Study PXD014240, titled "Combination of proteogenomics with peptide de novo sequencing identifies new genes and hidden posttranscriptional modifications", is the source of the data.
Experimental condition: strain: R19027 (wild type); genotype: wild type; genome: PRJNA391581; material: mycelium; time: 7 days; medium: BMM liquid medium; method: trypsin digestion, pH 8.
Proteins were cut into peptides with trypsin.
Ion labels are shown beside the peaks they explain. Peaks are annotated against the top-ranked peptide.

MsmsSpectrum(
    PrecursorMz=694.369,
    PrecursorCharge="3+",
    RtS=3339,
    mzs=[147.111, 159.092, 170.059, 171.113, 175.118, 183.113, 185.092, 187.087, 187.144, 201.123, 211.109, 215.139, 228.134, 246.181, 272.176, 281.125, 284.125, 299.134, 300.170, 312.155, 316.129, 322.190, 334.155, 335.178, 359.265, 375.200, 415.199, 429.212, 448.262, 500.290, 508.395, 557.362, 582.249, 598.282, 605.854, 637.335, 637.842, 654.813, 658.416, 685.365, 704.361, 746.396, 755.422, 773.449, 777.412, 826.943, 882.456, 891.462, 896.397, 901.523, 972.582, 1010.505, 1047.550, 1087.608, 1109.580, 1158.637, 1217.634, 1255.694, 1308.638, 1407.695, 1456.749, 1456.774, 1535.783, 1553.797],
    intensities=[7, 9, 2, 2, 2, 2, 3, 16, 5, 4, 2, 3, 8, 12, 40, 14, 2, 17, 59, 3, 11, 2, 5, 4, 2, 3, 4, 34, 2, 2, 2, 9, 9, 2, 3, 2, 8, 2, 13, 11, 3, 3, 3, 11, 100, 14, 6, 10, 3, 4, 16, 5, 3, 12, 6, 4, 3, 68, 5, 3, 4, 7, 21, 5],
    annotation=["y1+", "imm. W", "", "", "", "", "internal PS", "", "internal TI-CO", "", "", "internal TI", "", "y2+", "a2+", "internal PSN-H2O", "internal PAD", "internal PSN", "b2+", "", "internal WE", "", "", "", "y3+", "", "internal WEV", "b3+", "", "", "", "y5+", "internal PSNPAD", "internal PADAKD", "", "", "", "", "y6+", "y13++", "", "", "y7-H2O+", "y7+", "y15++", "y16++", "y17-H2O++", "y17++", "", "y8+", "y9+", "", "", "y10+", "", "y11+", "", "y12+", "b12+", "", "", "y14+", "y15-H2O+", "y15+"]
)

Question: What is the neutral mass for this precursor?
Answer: It is 2080.085 Da, since (m/z − 1.00728) × 3 gives that value.

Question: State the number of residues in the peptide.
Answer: Residue count: 19.

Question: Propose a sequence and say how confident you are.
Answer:
1. LWEVPSNPADAKDTPTIVK	0.99

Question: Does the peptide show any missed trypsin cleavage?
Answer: The enzyme failed to cut after K12, giving a count of 1.

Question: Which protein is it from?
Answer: Dipeptidyl-peptidase V (SMACR_04565, A0A8S9A5Q7), residues 391 to 409.